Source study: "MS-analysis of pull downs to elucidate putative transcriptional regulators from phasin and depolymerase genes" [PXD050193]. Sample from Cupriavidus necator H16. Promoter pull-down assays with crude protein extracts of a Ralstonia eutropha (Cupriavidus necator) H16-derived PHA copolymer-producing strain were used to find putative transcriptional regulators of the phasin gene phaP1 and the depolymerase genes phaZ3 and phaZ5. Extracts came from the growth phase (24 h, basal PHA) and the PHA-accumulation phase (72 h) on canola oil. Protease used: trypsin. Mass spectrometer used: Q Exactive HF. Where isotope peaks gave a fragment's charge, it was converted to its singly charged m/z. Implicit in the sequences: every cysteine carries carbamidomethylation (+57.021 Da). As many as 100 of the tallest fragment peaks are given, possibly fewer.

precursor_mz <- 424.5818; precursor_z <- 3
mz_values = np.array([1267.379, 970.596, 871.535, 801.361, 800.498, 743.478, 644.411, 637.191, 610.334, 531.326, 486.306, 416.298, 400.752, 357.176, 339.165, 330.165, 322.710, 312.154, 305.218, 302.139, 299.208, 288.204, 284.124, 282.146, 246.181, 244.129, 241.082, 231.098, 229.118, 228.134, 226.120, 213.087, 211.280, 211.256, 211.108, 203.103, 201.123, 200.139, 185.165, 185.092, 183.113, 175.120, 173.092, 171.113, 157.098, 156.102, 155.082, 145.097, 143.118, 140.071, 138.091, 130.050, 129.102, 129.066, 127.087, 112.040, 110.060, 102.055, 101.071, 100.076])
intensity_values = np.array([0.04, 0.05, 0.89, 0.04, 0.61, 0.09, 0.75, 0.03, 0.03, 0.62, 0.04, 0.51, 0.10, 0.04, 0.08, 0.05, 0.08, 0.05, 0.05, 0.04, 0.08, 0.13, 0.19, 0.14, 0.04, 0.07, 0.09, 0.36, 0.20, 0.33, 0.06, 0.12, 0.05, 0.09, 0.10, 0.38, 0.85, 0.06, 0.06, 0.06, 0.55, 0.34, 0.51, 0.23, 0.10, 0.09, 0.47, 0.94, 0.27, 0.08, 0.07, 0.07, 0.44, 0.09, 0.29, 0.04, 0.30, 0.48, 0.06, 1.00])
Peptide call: ATEVAGVIDKIR, probability 99%
Chemical formula: C55H98N16O18 | Calculated mass: 1270.7245 Da | Precursor mass error: -0.7 ppm | Share of listed intensity explained: 75% | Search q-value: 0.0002 | Species: Cupriavidus necator | Observed mass: 1270.724 Da | Order not fixed by the main ion series: A1-T2
Matched peaks: internal AG-CO at 101.071 | imm. E at 102.055 | internal AG at 129.066 | internal GV-CO at 129.102 | internal VA-CO at 143.118 | a(2) at 145.097 | b(2)-H2O at 155.082 | internal GV at 157.098 | internal VA at 171.113 | b(2) at 173.092 | y(1) at 175.120 | y(3)-NH3^2 at 200.139 | internal EV-CO at 201.123 | internal TE-CO at 203.103 | internal EV-H2O at 211.108 | internal TE-H2O at 213.087 | internal VAG at 228.134 | internal EV at 229.118 | internal TE at 231.098 | internal DK at 244.129 | b(3)-H2O at 284.124 | y(2) at 288.204 | b(3) at 302.139 | internal TEV-H2O at 312.154 | y(5)^2 at 322.710 | internal TEV at 330.165 | internal EVAG at 357.176 | y(7)^2 at 400.752 | y(3) at 416.298 | y(4) at 531.326 | y(5) at 644.411 | y(6) at 743.478 | y(7) at 800.498 | y(8) at 871.535 | y(9) at 970.596